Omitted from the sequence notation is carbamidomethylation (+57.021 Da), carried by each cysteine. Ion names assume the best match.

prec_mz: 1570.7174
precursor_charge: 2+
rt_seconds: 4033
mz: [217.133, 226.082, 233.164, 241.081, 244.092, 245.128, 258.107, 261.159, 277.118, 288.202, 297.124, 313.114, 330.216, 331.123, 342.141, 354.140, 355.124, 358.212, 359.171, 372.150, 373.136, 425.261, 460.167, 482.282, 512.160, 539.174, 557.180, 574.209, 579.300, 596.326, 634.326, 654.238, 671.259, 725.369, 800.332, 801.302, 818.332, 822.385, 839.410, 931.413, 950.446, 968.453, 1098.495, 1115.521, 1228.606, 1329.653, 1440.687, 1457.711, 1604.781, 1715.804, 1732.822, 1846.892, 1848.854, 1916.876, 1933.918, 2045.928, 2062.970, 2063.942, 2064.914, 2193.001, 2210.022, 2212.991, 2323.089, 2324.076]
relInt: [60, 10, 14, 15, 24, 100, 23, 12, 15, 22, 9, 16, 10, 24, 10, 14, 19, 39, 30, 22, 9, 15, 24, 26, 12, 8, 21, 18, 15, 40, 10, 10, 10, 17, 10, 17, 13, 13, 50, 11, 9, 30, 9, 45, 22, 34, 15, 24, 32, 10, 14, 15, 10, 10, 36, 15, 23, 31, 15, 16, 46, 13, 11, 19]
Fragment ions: 288.202 is y_2 +IR, 425.261 is y_3 +H, 482.282 is y_4 +G, 596.326 is y_5 +N, 725.369 is y_6 +E, 839.410 is y_7 +N, 968.453 is y_8 +E, 1115.521 is y_9 +F, 1228.606 is y_10 +L, 1329.653 is y_11 +T, 1457.711 is y_12 +Q, 1604.781 is y_13 +F, 1846.892 is y_15 +NQ, 1933.918 is y_16 +S, 2062.970 is y_17 +E, 2210.022 is y_18 +F, 2323.089 is y_19 +I, 331.123 is b_3 +SDQ, 460.167 is b_4 +E, 574.209 is b_5 +N, 671.259 is b_6 +P, 818.332 is b_7 +F, 931.413 is b_8 +I, 579.300 is y_5-NH3, 822.385 is y_7-NH3, 950.446 is y_8-H2O, 1098.495 is y_9-NH3, 1440.687 is y_12-NH3, 1715.804 is y_14-NH3, 1916.876 is y_16-NH3, 2045.928 is y_17-NH3, 2193.001 is y_18-NH3, 313.114 is b_3-H2O, 557.180 is b_5-NH3, 654.238 is b_6-NH3, 801.302 is b_7-NH3, 217.133 is PF-CO internal, 233.164 is FI-CO internal, 244.092 is DQ internal, 245.128 is PF internal, 258.107 is QE internal, 261.159 is FI internal, 277.118 is FE internal, 354.140 is QEN-H2O internal, 355.124 is DQE-H2O internal, 358.212 is PFI internal, 359.171 is NPF internal, 372.150 is QEN internal, 373.136 is DQE internal, 634.326 is PFIFE internal, 2324.076 is y_19 isotope
Top hit: SDQENPFIFESNQFQTLFENENGHIR [99%]
Modified residues: none; Monoisotopic mass: 3139.4272 Da; Matched intensity: 87%; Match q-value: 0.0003; Order taken from the database: S1-Q3, N12-Q13, I25-R26

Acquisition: Proteins were subjected to digestion with trypsin. Dissociation method: HCD.